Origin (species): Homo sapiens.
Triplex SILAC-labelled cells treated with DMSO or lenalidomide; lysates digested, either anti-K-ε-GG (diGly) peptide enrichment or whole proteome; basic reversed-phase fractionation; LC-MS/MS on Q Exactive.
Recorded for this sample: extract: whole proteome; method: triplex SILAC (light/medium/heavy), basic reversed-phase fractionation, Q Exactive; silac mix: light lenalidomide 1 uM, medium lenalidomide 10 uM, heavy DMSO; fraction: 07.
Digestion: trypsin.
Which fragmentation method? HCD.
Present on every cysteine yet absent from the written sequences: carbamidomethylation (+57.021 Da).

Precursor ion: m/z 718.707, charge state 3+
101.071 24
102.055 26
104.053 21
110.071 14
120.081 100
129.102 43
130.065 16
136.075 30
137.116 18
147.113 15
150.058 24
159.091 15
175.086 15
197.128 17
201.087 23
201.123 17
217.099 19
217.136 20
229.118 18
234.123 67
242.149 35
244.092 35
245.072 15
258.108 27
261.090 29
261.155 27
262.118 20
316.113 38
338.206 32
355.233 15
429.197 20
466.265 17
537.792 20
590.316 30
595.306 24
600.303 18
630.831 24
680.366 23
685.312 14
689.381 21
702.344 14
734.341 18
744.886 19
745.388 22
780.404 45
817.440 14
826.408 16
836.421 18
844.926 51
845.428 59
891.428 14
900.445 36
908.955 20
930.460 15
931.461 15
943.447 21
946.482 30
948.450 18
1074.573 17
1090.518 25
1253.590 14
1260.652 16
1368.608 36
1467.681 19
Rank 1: (-17.03)-QLLQEAEVWKEQVSELNK, 99%
Modifications: cyclisation to pyroglutamate on the N-terminus | Formula: C96H152N24O32 | Calculated mass: 2153.1004 Da | Cleavages seen: 13 of 17 | Precursor neutral mass: 2153.099 Da | Order not fixed by the main ion series: Q1-L3, S14-L16
Fragment annotation: {"147.11": "y1", "261.16": "y2", "590.32": "y5", "689.38": "y6", "817.44": "y7", "946.48": "y8", "1074.57": "y9", "537.79": "y9²⁺", "1260.65": "y10", "630.83": "y10²⁺", "680.37": "y11²⁺", "744.89": "y12²⁺", "780.40": "y13²⁺", "844.93": "y14²⁺", "908.96": "y15²⁺", "338.21": "b3", "466.27": "b4", "595.31": "b5", "129.10": "y1-H2O", "900.45": "y15-NH3²⁺", "197.13": "a2", "355.23": "internal LLQ", "429.20": "internal EAEV", "101.07": "immonium Q", "102.06": "immonium E", "159.09": "immonium W", "745.39": "y12²⁺ 13C", "845.43": "y14²⁺ 13C"}